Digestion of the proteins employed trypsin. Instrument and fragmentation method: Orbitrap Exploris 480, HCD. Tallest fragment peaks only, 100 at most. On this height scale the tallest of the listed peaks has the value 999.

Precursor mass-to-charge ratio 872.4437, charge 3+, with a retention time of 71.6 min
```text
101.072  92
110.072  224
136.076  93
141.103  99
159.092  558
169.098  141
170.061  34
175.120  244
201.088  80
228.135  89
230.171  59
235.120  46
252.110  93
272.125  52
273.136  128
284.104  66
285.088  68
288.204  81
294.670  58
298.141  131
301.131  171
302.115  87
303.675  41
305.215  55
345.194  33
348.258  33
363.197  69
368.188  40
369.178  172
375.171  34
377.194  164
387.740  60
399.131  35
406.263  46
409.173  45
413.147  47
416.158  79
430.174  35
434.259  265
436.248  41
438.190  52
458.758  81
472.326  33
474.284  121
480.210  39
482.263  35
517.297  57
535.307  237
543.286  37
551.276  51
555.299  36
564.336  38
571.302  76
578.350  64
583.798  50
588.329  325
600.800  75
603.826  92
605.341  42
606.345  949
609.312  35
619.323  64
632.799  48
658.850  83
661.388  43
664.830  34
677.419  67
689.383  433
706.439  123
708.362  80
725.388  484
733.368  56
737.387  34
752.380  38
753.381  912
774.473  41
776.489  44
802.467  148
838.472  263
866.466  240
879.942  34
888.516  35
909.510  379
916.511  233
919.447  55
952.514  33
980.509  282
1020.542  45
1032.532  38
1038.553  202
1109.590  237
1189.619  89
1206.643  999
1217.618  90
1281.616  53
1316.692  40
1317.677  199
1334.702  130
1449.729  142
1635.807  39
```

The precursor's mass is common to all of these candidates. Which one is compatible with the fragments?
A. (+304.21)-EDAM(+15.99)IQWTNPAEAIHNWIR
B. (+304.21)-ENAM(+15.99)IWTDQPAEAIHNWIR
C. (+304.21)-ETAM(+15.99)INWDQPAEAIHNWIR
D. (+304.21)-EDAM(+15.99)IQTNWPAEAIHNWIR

(+304.21)-ETAM(+15.99)INWDQPAEAIHNWIR, labeled C.

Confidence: 0.99
Marked peaks: 101.07 is Imm-Q | 110.07 is Imm-H | 141.10 is internal PA-CO | 159.09 is Imm-W | 169.10 is internal PA | 175.12 is y1 | 201.09 is internal AE | 228.14 is internal IN | 252.11 is internal HN | 272.13 is internal AEA | 273.14 is internal NW-CO | 288.20 is y2 | 294.67 is y4^2 | 298.14 is internal PAE | 301.13 is internal NW | 302.12 is internal WD | 305.22 is cleaved tag | 363.20 is y5^2 | 369.18 is internal PAEA | 375.17 is internal M(+15.99)IN | 406.26 is a1 | 416.16 is internal NWD | 430.17 is internal WDQ | 434.26 is b1 | 438.19 is internal HNW | 474.28 is y3 | 482.26 is internal PAEAI | 517.30 is b2-H2O | 535.31 is b2 | 551.28 is internal IHNW | 555.30 is y9^2 | 571.30 is y4-NH3 | 578.35 is a3 | 588.33 is y4 | 603.83 is y10^2 | 606.35 is b3 | 619.32 is internal PAEAIH | 658.85 is y11-H2O^2 | 689.38 is b4-CH4SO | 708.36 is y5-NH3 | 725.39 is y5 | 753.38 is b4 | 802.47 is b5-CH4SO | 838.47 is y6 | 866.47 is b5 | 909.51 is y7 | 916.51 is b6-CH4SO | 952.51 is a6 | 980.51 is b6 | 1020.54 is y8-H2O | 1038.55 is y8 | 1109.59 is y9 | 1189.62 is y10-NH3 | 1206.64 is y10 | 1217.62 is b8-CH4SO | 1281.62 is b8 | 1316.69 is y11-H2O | 1317.68 is y11-NH3 | 1334.70 is y11 | 1449.73 is y12 | 1635.81 is y13